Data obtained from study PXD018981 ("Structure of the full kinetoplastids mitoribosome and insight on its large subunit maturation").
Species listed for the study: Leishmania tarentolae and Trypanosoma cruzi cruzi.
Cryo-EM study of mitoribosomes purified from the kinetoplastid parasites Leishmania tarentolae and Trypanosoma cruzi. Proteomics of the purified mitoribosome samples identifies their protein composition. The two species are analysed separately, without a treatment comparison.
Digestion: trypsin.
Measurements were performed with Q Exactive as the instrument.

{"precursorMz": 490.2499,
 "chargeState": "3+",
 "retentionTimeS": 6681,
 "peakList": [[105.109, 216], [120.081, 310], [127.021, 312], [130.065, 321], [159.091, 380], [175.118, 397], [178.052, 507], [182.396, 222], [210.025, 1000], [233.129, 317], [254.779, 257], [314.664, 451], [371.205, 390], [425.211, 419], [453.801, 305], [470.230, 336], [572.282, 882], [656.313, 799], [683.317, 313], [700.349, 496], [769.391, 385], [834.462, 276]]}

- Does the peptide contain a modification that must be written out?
  Modifications to report: none.

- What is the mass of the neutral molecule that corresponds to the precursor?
  1467.728 Da; that is (m/z − 1.00728) times 3.

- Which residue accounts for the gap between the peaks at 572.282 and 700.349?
  Measured gap 128.067 versus residue mass 128.059: a match to glutamine (Q).

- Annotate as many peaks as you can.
  - 572.282: y4+
- 656.313: b5+
- 700.349: y5+
- 425.211: y3+
- 175.118: y1+
- 769.391: b6+
- 159.091: imm W
- 470.230: b4+
- 683.317: y5-NH3+
- 120.081: imm F

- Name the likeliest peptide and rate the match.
  TPRDWLQFSYR
Estimated confidence: very high, 99%
Could also be: nothing close